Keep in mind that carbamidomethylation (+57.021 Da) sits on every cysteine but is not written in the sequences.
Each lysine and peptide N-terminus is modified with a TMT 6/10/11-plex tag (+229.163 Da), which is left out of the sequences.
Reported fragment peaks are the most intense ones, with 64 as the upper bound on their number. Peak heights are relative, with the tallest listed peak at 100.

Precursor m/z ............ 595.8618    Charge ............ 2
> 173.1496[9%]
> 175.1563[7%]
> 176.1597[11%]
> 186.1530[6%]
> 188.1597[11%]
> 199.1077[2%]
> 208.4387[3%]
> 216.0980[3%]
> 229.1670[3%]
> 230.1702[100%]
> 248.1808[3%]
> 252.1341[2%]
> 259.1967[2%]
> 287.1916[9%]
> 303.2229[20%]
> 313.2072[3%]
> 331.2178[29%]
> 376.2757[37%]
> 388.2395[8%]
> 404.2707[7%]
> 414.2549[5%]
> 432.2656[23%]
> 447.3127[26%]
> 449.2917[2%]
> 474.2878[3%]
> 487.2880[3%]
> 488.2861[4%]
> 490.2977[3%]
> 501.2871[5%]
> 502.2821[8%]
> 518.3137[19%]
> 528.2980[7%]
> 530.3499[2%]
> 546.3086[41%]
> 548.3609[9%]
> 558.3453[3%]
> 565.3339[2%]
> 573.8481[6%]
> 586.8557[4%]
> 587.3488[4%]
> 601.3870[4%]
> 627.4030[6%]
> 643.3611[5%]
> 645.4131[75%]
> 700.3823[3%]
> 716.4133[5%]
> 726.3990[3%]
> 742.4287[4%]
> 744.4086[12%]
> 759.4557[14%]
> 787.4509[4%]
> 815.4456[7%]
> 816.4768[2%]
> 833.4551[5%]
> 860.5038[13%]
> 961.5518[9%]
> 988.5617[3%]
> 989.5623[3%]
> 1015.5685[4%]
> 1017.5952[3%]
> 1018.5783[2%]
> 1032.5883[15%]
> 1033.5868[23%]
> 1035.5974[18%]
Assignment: TTNPTAK
Confidence: confident
Could also be: none close
PTMs: only the fixed ones
Molecular formula: C46[13C]8H93N11[15N]2O16
Precursor mass error: +1.5 ppm
Matched intensity: 70%
Bond coverage: 6 of 6
Protein match: Talin-1 (TLN1, Q9Y490)
Protein positions: 1516-1522
Organism: Homo sapiens
Measured neutral mass: 1189.709 Da
Residues whose order the peaks leave open: none
Peak annotations: 199.11 [internal-PT], 216.10 [internal-TN], 230.17 [whole tag], 303.22 [a(1)], 331.22 [b(1)], 376.28 [y(1)], 404.27 [a(2)], 414.25 [b(2)-H2O], 432.27 [b(2)], 447.31 [y(2)], 518.31 [a(3)], 528.30 [b(3)-H2O], 530.35 [y(3)-H2O], 546.31 [b(3)], 548.36 [y(3)], 586.86 [precursor-H2O 2+], 587.35 [precursor-NH3 2+], 627.40 [y(4)-H2O], 643.36 [b(4)], 645.41 [y(4)], 716.41 [a(5)], 726.40 [b(5)-H2O], 742.43 [y(5)-NH3], 744.41 [b(5)], 759.46 [y(5)], 787.45 [a(6)], 815.45 [b(6)], 860.50 [y(6)]

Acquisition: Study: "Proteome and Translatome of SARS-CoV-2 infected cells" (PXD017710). The sample comes from Homo sapiens. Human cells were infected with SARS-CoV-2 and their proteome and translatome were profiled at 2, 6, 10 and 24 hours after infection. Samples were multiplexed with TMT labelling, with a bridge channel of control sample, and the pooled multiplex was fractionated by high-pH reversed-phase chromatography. Conditions of this sample: run type: fraction series; material: cells; fraction: 5. The digesting enzyme was trypsin. MS2 spectra: HCD, acquired on Q Exactive HF.